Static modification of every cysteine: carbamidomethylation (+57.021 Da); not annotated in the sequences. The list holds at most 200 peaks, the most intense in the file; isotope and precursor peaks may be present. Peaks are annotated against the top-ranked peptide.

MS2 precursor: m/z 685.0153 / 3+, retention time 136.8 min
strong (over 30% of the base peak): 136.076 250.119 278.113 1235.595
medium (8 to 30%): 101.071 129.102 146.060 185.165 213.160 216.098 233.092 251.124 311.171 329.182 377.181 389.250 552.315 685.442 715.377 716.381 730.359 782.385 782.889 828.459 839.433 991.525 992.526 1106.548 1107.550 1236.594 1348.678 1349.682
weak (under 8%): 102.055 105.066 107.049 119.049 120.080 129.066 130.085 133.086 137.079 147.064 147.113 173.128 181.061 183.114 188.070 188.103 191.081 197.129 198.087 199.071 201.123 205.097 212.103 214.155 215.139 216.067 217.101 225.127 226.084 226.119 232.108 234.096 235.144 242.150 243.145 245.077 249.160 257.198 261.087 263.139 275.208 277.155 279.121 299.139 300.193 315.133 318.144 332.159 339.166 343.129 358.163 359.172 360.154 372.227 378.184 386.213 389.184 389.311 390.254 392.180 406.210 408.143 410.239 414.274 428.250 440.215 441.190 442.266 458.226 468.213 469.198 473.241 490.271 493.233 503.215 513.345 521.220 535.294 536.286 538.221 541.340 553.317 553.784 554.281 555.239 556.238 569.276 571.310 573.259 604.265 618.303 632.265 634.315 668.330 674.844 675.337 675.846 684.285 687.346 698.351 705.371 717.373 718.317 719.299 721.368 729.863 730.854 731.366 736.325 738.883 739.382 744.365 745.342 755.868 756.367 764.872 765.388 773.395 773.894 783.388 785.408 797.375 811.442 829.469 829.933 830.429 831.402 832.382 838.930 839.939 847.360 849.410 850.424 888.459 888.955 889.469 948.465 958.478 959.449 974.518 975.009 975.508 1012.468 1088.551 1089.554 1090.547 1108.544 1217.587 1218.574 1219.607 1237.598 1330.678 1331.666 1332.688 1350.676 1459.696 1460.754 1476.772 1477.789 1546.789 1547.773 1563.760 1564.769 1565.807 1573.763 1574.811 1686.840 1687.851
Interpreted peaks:
147.113	y1
275.208	y2
389.250	y3
552.315	y4
715.377	y5
828.459	y6
991.525	y7
1106.548	y8
553.784	y8 2+
1235.595	y9
618.303	y9 2+
1348.678	y10
674.844	y10 2+
1563.760	y12
782.385	y12 2+
838.930	y13 2+
888.459	y14 2+
278.113	b2
377.181	b3
490.271	b4
129.102	y1-H2O
130.085	y1-NH3
257.198	y2-H2O
372.227	y3-NH3
535.294	y4-NH3
698.351	y5-NH3
811.442	y6-NH3
1088.551	y8-H2O
1217.587	y9-H2O
1218.574	y9-NH3
1330.678	y10-H2O
1331.666	y10-NH3
1459.696	y11-NH3
729.863	y11-H2O 2+
730.359	y11-NH3 2+
829.933	y13-H2O 2+
261.087	b2-NH3
359.172	b3-H2O
360.154	b3-NH3
473.241	b4-NH3
687.346	b6-H2O
250.119	a2
173.128	internal-LS-CO
183.114	internal-LS-H2O
185.165	internal-VL-CO
188.103	internal-SQ-CO
198.087	internal-SQ-H2O
201.123	internal-LS
213.160	internal-VL
214.155	internal-QL-CO
216.098	internal-SQ
235.144	internal-YV-CO
242.150	internal-QL
243.145	internal-NK
245.077	internal-ED
249.160	internal-YL-CO
263.139	internal-YV
277.155	internal-YL
300.193	internal-VLS
311.171	internal-LSQ-H2O
329.182	internal-LSQ
358.163	internal-LED
392.180	internal-DYL
406.210	internal-YNK
408.143	internal-EDY
428.250	internal-VLSQ
440.215	internal-YLY
442.266	internal-LSQL
458.226	internal-SQLE
101.071	immonium Q
102.055	immonium E
136.076	immonium Y
137.079	immonium Y iso1
217.101	internal-SQ iso1
251.124	a2 iso1
378.184	b3 iso1
390.254	y3 iso1
553.317	y4 iso1
554.281	y8 2+ iso1
716.381	y5 iso1
730.854	y11-NH3 2+ iso1
782.889	y12 2+ iso1
783.388	y12 2+ iso2
829.469	y6 iso1
830.429	y13-H2O 2+ iso1
839.433	y13 2+ iso1
839.939	y13 2+ iso2
888.955	y14 2+ iso1
992.526	y7 iso1
1107.550	y8 iso1
1108.544	y8 iso2
1236.594	y9 iso1
1237.598	y9 iso2
1349.682	y10 iso1
1350.676	y10 iso2
1564.769	y12 iso1
Candidates:
* NYVLSQLEDYLYYNKK (0.99)
Theoretical neutral mass: 2052.0204 Da
Precursor mass error: +1.8 ppm
Share of listed intensity explained: 76%
Protein: Mitochondrial escape protein 2 (YME2, P32843)
Measured neutral mass: 2052.024 Da

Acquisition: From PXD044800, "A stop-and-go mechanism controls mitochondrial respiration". Species sampled: Saccharomyces cerevisiae. Experimental condition: material: mitochondria. The digestion used trypsin. Data acquired on Orbitrap Exploris 480.